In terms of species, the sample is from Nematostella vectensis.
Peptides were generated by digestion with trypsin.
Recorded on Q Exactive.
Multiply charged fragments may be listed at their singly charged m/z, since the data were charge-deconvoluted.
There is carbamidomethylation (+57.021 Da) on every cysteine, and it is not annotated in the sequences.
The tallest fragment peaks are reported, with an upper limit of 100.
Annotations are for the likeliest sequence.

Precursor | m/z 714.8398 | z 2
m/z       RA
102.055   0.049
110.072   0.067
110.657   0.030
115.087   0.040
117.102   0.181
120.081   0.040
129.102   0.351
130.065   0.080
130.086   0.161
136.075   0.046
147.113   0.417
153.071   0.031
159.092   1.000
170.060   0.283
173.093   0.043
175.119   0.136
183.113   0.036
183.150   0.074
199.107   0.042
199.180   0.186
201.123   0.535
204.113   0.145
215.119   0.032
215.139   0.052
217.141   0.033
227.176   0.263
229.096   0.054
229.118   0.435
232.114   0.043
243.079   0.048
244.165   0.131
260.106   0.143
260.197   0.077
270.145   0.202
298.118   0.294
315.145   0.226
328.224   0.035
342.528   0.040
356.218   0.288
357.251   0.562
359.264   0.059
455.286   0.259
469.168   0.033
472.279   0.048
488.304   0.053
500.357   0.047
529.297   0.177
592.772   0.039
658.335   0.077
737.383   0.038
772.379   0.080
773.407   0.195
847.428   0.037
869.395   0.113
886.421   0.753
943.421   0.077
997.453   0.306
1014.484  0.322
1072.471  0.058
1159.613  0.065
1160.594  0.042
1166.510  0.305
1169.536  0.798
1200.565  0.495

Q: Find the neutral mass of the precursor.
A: Result 1427.665 Da; calc: (m/z − 1.00728) × 2.

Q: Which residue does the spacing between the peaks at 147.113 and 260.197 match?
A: Observed difference: 113.084. Matching residue: leucine or isoleucine (L/I). Residue mass: 113.084.

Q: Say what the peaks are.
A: {"147.113": "y1+ +K", "260.197": "y2+ +I", "357.251": "y3+ +P", "472.279": "y4+ +D", "529.297": "y5+ +G", "658.335": "y6+ +E", "772.379": "y7+ +N", "886.421": "y8+ +N", "1014.484": "y9+ +Q", "1200.565": "y10+ +W", "229.118": "b2+ +VE", "129.102": "y1-H2O+", "130.086": "y1-NH3+", "869.395": "y8-NH3+", "997.453": "y9-NH3+", "201.123": "a2+", "315.145": "int. WQ", "102.055": "Imm-E", "159.092": "Imm-W"}

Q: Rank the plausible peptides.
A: VEWQNNEGDPIK
P(correct): 0.99

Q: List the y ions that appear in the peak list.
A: y1, y2, y3, y4, y5, y6, y7, y8, y9 and y10.

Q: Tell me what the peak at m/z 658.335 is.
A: The ion y6+ accounts for m/z 658.335: the last 6 residues (EGDPIK), charge 1+.

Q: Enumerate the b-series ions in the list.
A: b2.